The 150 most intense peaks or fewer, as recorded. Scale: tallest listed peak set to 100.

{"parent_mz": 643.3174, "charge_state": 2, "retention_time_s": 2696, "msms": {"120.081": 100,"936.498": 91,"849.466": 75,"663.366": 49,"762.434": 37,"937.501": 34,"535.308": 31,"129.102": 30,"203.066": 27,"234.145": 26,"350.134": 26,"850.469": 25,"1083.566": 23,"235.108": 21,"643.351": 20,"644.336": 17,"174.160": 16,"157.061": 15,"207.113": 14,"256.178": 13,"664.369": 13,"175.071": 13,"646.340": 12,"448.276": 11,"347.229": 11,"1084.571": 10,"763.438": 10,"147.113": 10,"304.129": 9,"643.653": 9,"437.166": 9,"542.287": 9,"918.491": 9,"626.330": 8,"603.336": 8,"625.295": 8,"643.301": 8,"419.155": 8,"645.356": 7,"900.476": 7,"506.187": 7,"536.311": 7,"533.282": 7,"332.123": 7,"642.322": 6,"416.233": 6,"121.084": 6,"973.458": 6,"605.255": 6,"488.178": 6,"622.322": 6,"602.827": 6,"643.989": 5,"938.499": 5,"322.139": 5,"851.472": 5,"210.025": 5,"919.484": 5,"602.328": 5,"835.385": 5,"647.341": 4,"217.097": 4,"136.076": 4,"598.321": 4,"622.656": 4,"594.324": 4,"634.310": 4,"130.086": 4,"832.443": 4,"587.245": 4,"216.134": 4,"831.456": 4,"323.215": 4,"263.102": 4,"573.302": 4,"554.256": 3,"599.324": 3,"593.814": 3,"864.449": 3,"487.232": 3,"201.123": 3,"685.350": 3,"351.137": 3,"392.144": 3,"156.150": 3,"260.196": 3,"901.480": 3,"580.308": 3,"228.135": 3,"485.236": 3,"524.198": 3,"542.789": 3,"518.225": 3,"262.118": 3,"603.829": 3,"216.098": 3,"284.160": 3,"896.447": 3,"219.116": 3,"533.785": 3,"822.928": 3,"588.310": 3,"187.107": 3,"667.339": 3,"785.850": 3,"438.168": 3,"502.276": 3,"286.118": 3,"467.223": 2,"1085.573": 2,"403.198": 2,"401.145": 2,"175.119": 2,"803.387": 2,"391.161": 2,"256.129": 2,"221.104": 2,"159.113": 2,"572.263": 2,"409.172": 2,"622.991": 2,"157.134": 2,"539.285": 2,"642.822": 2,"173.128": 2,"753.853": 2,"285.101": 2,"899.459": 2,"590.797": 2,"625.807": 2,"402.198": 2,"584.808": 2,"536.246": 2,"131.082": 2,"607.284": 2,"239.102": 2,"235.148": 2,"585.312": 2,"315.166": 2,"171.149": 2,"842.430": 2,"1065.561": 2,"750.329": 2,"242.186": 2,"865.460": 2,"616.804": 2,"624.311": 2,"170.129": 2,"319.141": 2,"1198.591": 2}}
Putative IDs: {"SDFSSVQSTISK": "confident, 99%"}
Chemical formula: C54H88N14O22
Calculated mass: 1284.6198 Da
Matched intensity: 71%
Cleavages seen: 11 of 11
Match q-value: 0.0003
Source protein: PRA1 family protein (CAALFM_C106480CA, A0A1D8PDT9)
Protein's organism: Candida albicans
Residues whose order the peaks leave open: none
Peak labels: 120.081 [Imm-F], 121.084 [Imm-F+i], 129.102 [y1-18], 130.086 [y1-17], 147.113 [y1], 159.113 [int(SV-28)], 173.128 [int(IS-28)], 175.071 [a2], 187.107 [int(SV)], 201.123 [int(IS)], 203.066 [b2], 207.113 [int(FS-28)], 216.098 [int(QS)], 216.134 [y2-18], 217.097 [int(FS-18)], 228.135 [int(VQ)], 234.145 [y2], 235.108 [int(FS)], 235.148 [y2+i], 263.102 [int(DF)], 315.166 [int(SVQ)], 322.139 [a3], 332.123 [b3-18], 347.229 [y3], 350.134 [b3], 351.137 [b3+i], 402.198 [int(SSVQ)], 409.172 [a4], 416.233 [y8-18^2], 419.155 [b4-18], 437.166 [b4], 438.168 [b4+i], 448.276 [y4], 506.187 [b5-18], 524.198 [b5], 533.282 [y10-18^2], 533.785 [y10-18^2+i], 535.308 [y5], 536.311 [y5+i], 542.287 [y10^2], 542.789 [y10^2+i], 590.797 [y11-18^2], 605.255 [b6-18], 634.310 [precursor-18^2], 645.356 [y6-18], 646.340 [y6-17], 647.341 [y6-17+i], 663.366 [y6], 664.369 [y6+i], 762.434 [y7], 763.438 [y7+i], 831.456 [y8-18], 832.443 [y8-17], 849.466 [y8], 850.469 [y8+i], 851.472 [y8+2i], 918.491 [y9-18], 936.498 [y9], 937.501 [y9+i], 938.499 [y9+2i], 1065.561 [y10-18], 1083.566 [y10], 1084.571 [y10+i], 1085.573 [y10+2i], 1198.591 [y11]

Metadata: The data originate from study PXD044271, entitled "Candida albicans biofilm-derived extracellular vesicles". The biological material was derived from Candida albicans. Sample details: strain: SC5314; material: biofilm-derived extracellular vesicles; medium: RPMI 1640 with HEPES; time: 48 h biofilm growth. The digestion used trypsin. These spectra were measured on Q Exactive HF.